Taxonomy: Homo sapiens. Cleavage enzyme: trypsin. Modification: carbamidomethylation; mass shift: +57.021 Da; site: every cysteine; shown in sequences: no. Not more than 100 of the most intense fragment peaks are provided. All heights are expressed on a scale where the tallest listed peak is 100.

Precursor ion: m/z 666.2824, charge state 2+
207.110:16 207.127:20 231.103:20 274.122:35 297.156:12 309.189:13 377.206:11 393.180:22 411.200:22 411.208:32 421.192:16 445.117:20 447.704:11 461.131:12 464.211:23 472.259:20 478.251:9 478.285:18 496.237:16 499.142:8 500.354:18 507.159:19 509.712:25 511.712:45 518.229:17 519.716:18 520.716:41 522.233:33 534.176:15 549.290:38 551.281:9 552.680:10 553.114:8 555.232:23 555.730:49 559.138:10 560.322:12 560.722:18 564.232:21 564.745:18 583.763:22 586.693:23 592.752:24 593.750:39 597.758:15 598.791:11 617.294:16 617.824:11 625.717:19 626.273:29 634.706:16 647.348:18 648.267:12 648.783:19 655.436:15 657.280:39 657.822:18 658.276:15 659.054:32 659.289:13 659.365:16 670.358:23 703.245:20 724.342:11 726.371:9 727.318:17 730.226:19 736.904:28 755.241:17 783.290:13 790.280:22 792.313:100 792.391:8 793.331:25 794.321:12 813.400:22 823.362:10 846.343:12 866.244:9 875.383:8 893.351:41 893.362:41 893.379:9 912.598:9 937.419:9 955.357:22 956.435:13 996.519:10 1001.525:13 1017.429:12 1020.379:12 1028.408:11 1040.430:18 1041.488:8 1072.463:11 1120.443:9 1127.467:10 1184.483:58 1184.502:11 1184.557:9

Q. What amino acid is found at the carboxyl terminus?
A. Lysine, K.

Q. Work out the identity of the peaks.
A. {"377.206": "y3", "478.251": "y4", "549.290": "y5", "792.313": "y6", "893.362": "y7", "1040.430": "y8", "520.716": "y8^2+", "1127.467": "y9", "564.232": "y9^2+", "1184.483": "y10", "592.752": "y10^2+", "783.290": "b6", "955.357": "b8", "511.712": "y8-18^2+", "555.232": "y9-18^2+", "555.730": "y9-17^2+", "274.122": "b3-18", "421.192": "b4-18", "522.233": "b5-18", "617.294": "prec-98^2+", "657.280": "prec-18^2+"}

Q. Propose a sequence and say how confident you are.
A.
  FGSFTY(ph)ATTEK, probability 0.99

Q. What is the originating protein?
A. Anaphase-promoting complex subunit 4 (ANAPC4, Q9UJX5), residues 620 to 630.

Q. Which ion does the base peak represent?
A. m/z 792.313 is assigned as y6, that is, the last 6 residues (YATTEK), charge 1+.

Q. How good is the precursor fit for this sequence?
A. Using the theoretical m/z of 666.2814, one obtains an error of +1.5 ppm.

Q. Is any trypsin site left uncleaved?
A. There are none.